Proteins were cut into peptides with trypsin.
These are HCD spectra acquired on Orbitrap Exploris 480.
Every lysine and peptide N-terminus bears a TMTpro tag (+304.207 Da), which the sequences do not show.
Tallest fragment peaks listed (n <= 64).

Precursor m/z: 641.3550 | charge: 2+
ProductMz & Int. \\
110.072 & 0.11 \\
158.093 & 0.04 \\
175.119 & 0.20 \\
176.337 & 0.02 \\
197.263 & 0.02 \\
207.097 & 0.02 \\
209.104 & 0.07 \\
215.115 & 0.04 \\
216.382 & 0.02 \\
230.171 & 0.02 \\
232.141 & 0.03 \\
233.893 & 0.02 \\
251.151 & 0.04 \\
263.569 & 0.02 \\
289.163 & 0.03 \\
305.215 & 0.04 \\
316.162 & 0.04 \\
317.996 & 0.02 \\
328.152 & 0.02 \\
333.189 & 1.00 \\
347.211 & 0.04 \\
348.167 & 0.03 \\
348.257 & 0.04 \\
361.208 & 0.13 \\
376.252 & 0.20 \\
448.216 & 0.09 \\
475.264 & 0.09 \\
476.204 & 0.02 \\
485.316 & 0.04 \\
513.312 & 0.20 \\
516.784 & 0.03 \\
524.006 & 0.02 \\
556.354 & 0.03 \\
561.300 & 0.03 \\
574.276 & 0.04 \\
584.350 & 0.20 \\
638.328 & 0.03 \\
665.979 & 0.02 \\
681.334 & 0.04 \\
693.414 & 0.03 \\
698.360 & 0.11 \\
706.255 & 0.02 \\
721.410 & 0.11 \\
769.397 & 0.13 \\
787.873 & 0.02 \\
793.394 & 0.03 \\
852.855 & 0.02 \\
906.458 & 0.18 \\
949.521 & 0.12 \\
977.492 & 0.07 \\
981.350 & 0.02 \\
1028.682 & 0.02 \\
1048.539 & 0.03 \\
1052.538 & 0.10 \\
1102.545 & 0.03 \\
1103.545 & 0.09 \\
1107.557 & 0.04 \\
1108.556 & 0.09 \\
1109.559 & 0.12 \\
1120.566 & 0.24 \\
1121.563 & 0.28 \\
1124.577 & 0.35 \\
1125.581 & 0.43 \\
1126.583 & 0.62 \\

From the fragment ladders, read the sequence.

The precursor at m/z 641.3550, charge 2+, has a neutral mass of 1280.695 Da.

y series, C-terminal end first, starting from the mass of water plus a proton (19.018):
y1 175.119: +156.101 = R
y2 232.141: +57.022 = G
y3 333.189: +101.048 = T
y4 448.216: +115.027 = D
y5 561.300: +113.084 = L/I
y6 698.360: +137.060 = H
y7 769.397: +71.037 = A
y8 906.458: +137.061 = H
Interval from the last y ion to the full peptide (MH+): 375.24 = A with the terminal +304.21

For the b series, read from the N-terminus and start from a proton (1.007):
b1 376.252: +375.245 = A with the terminal +304.21
b2 513.312: +137.060 = H
b3 584.350: +71.038 = A
b4 721.410: +137.060 = H
b6 949.521: +228.111 = perhaps D + L/I, or E + V, or M + P (order unknown)
Remaining mass between the last b ion and MH+ - H2O: 314.17 = residues not identified by this step

Matched peptide: AHAHLDTGR. Calculated mass: 1280.691 Da. The steps do not tell L from I, so the letters chosen there are not shown by the ladders.

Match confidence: 99%
Matched peaks: 110.072 = imm(H), 158.093 = y1-NH3+, 175.119 = y1+, 209.104 = internal HA, 215.115 = y2-NH3+, 232.141 = y2+, 251.151 = internal HL, 305.215 = whole tag, 316.162 = y3-NH3+, 333.189 = y3+, 348.257 = a1+, 361.208 = b4++, 376.252 = b1+, 448.216 = y4+, 475.264 = b6++, 485.316 = a2+, 513.312 = b2+, 516.784 = b7-H2O++, 556.354 = a3+, 561.300 = y5+, 584.350 = b3+, 681.334 = y6-NH3+, 693.414 = a4+, 698.360 = y6+, 721.410 = b4+, 769.397 = y7+, 906.458 = y8+, 949.521 = b6+